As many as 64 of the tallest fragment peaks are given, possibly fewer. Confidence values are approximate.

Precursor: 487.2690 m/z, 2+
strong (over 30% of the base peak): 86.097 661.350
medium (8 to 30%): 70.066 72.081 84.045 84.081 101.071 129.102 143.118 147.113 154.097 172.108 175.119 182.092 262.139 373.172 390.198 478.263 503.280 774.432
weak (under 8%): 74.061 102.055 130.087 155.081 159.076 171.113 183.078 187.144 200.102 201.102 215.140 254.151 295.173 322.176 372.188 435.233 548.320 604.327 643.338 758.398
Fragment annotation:
147.113	y1 +K
262.139	y2 +D
390.198	y3 +Q
503.280	y4 +L
604.327	y5 +T
661.350	y6 +G
774.432	y7 +L
200.102	b2 +QA
129.102	y1-H2O
130.087	y1-NH3
372.188	y3-H2O
373.172	y3-NH3
643.338	y6-H2O
322.176	y6-H2O++
182.092	b2-H2O
183.078	b2-NH3
295.173	b3-H2O
101.071	a1
172.108	a2
478.263	precursor-H2O++
143.118	int. LG-CO
159.076	int. GT
171.113	int. LG
187.144	int. TL-CO
215.140	int. TL
74.061	imm T
84.045	imm Q-NH3
84.081	imm K-NH3
86.097	imm L/I
First choice: QALGTLQDK (almost certain, 99%)
Modified residues: none
Formula: C41H72N12O15
Monoisotopic mass: 972.5240 Da
Precursor error: -0.6 ppm
Cleavages seen: 7 of 8
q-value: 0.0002
Precursor neutral mass: 972.523 Da
Residues the ladder does not order: Q1-A2

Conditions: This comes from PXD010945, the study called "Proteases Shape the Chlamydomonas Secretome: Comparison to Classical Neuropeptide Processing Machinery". The sample material stems from Chlamydomonas reinhardtii. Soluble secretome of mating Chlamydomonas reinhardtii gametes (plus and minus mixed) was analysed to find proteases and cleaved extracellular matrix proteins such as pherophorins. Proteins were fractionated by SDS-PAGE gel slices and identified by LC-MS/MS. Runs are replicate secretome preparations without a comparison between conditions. Sample details: material: soluble secretome of mating gametes; extract: SDS-PAGE gel slice, tryptic digest. Proteins were cut into peptides with trypsin. The mass spectrometer used for acquisition was Orbitrap Fusion.